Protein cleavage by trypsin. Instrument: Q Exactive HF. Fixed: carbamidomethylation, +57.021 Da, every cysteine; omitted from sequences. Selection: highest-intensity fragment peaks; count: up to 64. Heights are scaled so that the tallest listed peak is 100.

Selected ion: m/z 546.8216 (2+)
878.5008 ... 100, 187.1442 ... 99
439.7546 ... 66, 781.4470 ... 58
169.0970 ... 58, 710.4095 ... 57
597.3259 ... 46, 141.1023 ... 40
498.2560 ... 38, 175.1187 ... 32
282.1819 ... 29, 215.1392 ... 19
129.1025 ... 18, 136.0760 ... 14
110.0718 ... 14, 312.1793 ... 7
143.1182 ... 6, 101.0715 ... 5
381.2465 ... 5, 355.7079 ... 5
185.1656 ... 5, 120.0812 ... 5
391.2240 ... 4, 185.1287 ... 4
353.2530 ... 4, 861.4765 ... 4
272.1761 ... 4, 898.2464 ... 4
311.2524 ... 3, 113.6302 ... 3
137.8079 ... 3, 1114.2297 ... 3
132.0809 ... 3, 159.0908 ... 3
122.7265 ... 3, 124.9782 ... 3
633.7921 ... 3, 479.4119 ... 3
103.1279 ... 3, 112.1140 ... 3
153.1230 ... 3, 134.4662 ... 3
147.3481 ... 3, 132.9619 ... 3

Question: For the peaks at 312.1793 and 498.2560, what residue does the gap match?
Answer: The observed gap, 186.0767, agrees with the residue mass of tryptophan (W), 186.0793.

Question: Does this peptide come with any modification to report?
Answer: None.

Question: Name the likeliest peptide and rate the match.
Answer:
- TLPALVWHR, 99%

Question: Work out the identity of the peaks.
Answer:
y1: 175.12
y2: 312.18
y3: 498.26
y4: 597.33
y5: 710.41
y5 2+: 355.71
y6 2+: 391.22
y7: 878.50
y7 2+: 439.75
b2: 215.14
y7-NH3: 861.48
a2: 187.14
internal PA-CO: 141.10
internal PA: 169.10
internal AL: 185.13
internal LPA: 282.18
internal PALV: 381.25
imm(H): 110.07
imm(W): 159.09

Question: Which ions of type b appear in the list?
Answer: b2.

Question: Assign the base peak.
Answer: m/z 878.5008 is assigned as y7, that is, the last 7 residues (PALVWHR), charge 1+.

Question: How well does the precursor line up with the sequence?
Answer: Compared with the calculated m/z (546.8193), the error amounts to +4.3 ppm.